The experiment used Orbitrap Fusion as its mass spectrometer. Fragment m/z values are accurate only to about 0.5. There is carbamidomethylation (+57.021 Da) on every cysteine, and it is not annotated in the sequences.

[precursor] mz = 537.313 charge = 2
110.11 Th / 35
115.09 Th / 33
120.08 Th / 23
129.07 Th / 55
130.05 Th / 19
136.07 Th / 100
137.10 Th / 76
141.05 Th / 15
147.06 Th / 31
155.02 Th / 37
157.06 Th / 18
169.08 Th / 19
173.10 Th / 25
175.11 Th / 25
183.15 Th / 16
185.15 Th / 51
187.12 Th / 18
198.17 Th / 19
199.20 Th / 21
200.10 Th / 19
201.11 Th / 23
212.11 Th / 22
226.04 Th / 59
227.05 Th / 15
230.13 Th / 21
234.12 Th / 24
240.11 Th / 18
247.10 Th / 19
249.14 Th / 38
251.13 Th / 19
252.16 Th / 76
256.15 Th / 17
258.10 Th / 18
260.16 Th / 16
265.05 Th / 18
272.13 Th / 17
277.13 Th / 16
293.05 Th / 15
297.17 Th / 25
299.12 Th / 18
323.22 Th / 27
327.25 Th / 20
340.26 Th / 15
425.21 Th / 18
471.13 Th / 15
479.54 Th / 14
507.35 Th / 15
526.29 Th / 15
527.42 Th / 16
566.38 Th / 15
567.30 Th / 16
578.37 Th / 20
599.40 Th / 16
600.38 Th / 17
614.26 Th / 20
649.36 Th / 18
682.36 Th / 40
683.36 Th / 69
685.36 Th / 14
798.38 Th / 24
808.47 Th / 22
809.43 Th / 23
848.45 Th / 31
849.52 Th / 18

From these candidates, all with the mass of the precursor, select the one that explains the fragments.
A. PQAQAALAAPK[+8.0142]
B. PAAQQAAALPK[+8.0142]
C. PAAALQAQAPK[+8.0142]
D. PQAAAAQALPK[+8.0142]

A, that is, PQAQAALAAPK[+8.0142]. Matches among the b and y ions: 11 for A, 7 for B, 5 for C and 6 for D.

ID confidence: 0.99
Matched peaks:
| m/z | ion |
|---|---|
| 155.02 | y1 |
| 252.16 | y2 |
| 323.22 | y3 |
| 507.35 | y5 |
| 578.37 | y6 |
| 649.36 | y7 |
| 848.45 | y9 |
| 226.04 | b2 |
| 297.17 | b3 |
| 425.21 | b4 |
| 567.30 | b6 |
| 234.12 | y2-H2O |
| 198.17 | a2 |
| 849.52 | y9 isotope |